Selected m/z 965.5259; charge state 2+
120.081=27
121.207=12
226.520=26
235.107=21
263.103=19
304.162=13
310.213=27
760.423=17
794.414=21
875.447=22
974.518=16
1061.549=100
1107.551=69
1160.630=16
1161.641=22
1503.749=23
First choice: LTIVDDLVSVDTLIEER
Estimated probability: 90%
PTMs: none
Calculated monoisotopic mass: 1929.0306 Da
Share of listed intensity explained: 49%
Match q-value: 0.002
Organism: Solanum lycopersicum
Observed mass: 1929.037 Da
Cleavage: one end was not made by the enzyme
Identified fragments:
mz,ion
1061.549,y9
310.213,b3-18
1503.749,y13
875.447,y7
760.423,y6
974.518,y8
304.162,y2

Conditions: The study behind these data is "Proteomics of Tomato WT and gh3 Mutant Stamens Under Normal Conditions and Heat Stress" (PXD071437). The sample is from Solanum lycopersicum. Sample details: strain: Micro-Tom; material: stamens from 10 mm floral buds. enzyme=trypsin. Measured on Q Exactive.